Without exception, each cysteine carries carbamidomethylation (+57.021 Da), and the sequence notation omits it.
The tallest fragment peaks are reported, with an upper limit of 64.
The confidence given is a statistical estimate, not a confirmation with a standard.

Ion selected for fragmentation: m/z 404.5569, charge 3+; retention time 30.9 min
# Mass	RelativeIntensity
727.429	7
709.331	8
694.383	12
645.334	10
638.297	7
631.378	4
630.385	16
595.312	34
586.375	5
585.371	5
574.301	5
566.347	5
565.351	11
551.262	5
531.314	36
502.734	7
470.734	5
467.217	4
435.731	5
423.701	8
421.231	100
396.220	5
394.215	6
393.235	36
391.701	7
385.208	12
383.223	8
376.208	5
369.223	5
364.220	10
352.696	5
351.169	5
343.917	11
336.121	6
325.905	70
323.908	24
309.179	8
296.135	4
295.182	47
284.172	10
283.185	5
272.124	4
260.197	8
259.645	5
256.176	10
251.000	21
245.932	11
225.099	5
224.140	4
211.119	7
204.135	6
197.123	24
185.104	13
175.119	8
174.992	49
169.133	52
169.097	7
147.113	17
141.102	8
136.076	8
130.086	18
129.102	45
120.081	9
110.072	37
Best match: [Formyl]-RVHPVSTM[Oxidation]IK [favoured]
Peak labels:
- 110.072: Imm-H
- 129.102: y1-H2O
- 130.086: y1-NH3
- 147.113: y1
- 185.104: b1
- 211.119: b3 2+
- 256.176: a2
- 259.645: b4 2+
- 260.197: y2
- 284.172: b2
- 309.179: b5 2+
- 336.121: internal-STM[Oxidation]
- 352.696: b6 2+
- 364.220: y7-CH4SO 2+
- 383.223: precursor-CH4SO 3+
- 385.208: internal-PVST
- 393.235: a3
- 394.215: b7-H2O 2+
- 396.220: y7 2+
- 421.231: b3
- 531.314: y5-CH4SO
- 595.312: y5
- 630.385: y6-CH4SO
- 694.383: y6

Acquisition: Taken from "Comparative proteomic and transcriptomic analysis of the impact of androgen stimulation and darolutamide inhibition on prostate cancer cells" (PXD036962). Source species: Homo sapiens. The sample: strain: VCaP; material: prostate cancer cell line. Cleavage enzyme: trypsin. Fragmentation by HCD; spectra measured on Q Exactive Plus.